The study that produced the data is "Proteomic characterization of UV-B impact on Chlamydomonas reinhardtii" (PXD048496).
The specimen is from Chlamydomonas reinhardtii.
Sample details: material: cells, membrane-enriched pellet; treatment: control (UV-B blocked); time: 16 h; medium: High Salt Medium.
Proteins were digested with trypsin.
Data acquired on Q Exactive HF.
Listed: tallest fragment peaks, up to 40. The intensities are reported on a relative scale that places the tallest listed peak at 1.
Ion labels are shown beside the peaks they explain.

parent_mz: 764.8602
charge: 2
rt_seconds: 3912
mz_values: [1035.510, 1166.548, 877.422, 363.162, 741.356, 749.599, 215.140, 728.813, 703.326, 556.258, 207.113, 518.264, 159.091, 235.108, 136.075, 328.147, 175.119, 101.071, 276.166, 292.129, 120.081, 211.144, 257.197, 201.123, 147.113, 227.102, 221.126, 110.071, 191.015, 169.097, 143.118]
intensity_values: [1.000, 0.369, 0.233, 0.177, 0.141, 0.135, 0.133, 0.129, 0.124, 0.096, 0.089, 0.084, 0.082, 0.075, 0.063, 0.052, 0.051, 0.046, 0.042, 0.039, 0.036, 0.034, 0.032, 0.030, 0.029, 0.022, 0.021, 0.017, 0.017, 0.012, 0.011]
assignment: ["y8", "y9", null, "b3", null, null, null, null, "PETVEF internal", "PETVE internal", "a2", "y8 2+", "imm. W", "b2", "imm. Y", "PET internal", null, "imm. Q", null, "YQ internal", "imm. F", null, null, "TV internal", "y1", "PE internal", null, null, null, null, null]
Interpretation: AYQMPETVEFWK
Probability correct: 0.90
Other candidates: none in contention
Error: -0.6 ppm | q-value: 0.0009 | From protein: Clathrin heavy chain (CHLRE_02g101400v5, A0A2K3E2B8) | Protein positions: 104-115